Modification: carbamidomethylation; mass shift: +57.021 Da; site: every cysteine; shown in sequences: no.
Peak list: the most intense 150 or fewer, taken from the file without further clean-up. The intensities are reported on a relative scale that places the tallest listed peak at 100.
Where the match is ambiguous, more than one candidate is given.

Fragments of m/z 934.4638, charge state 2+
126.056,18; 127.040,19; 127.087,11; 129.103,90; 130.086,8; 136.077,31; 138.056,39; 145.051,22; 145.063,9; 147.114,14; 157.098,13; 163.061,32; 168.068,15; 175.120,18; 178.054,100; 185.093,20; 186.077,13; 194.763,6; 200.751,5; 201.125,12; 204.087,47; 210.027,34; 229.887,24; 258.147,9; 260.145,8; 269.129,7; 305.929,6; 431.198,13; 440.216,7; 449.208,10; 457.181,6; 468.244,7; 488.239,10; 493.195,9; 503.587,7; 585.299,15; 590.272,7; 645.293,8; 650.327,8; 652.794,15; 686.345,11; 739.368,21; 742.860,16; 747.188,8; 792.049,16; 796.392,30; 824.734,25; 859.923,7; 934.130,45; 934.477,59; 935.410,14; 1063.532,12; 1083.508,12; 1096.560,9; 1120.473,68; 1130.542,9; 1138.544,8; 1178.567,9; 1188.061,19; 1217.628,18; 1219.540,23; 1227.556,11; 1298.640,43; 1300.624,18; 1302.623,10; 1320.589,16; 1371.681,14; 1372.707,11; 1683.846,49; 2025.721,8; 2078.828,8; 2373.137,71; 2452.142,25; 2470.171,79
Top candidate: PSPASGPGPGPGLGPGPPDEK
Confidence: 99%
Lower-ranked matches: none close
Modifications: none | Formula: C82H126N22O28 | Mass error: +1.0 ppm | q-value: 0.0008 | Protein: Rho GTPase-activating protein 30 (ARHGAP30, Q7Z6I6) | Residues whose order the peaks leave open: P1-S2, P3-S5, P7-G8, P9-G10, P11-L13, P15-G16, P18-E20
Labelled peaks:
129.103  y1-H2O
1683.846  y19
796.392  y8
739.368  y7
185.093  b2
1217.628  y13
585.299  y5
1371.681  y15
147.114  y1
157.098  a2
1063.532  y11
686.345  y15++
488.239  y4
258.147  y2-H2O
130.086  y1-NH3
440.216  b5

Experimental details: The sample analysed here came from Homo sapiens. Sample details: strain: Jurkat clone E6-1; material: cells; medium: RPMI-1640 with 10% FBS. Digestion enzyme: trypsin. The mass spectrometer was Q Exactive. Fragments with a clear isotope pattern were recalculated as singly charged ions.